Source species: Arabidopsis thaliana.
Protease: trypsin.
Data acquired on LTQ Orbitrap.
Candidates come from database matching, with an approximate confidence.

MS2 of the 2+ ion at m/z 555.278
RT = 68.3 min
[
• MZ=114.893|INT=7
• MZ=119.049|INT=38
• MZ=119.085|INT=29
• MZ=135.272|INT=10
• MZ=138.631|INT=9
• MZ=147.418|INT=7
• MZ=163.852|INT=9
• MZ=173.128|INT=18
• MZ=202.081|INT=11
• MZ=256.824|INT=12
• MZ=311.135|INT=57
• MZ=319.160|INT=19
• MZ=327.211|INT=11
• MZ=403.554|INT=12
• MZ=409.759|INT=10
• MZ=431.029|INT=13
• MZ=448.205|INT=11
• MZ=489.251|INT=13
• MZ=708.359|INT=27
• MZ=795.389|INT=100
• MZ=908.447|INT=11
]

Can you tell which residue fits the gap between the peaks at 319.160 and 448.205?
The observed gap, 129.045, agrees with the residue mass of glutamate (E), 129.043.

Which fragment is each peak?
202.081 b(3), 319.160 y(3), 448.205 y(4), 489.251 y(9)-H2O²⁺, 708.359 y(6), 795.389 y(7)

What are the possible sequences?
GGSISFLEGDK
How sure: 0.99

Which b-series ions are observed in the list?
b3.

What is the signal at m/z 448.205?
The identity of the m/z 448.205 peak is y(4): the last 4 residues (EGDK), charge 1+.

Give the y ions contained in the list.
y3, y4, y6 and y7.

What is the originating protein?
Uncharacterized protein At2g18900 (At2g18900, O64620), residues 690 to 700; it is shared, with other genes numbering 2.